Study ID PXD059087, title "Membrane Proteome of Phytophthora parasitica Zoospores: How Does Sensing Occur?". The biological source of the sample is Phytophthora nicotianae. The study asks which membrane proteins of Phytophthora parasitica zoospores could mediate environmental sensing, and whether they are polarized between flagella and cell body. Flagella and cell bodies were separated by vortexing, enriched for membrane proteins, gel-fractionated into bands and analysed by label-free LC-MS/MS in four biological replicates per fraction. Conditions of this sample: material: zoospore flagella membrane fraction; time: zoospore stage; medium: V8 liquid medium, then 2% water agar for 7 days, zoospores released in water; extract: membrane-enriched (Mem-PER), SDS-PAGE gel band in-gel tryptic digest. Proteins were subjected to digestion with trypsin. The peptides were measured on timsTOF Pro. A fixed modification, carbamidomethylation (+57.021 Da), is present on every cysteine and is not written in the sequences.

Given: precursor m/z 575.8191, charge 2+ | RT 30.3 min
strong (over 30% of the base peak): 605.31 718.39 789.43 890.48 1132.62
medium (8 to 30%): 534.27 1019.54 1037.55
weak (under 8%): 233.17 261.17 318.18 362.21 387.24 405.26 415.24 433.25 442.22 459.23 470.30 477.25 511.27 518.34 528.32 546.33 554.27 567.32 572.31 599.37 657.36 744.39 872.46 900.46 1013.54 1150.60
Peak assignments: [(233.17, "a2"), (362.21, "b3"), (415.24, "b4-H2O"), (433.25, "b4"), (459.23, "y4-H2O"), (477.25, "y4"), (518.34, "a5"), (528.32, "b5-H2O"), (534.27, "y5"), (546.33, "b5"), (605.31, "y6"), (718.39, "y7"), (789.43, "y8"), (872.46, "y9-H2O"), (890.48, "y9"), (1019.54, "y10-H2O"), (1037.55, "y10")]
Call: IFTAIAGWGSK [confident]
Modified residues: none | Elemental formula: C55H83N13O14 | Theoretical neutral mass: 1149.6182 Da | Precursor mass error: +4.7 ppm | Explained intensity: 81% | Backbone bonds with an ion: 7 of 10 | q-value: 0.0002 | Observed mass: 1149.624 Da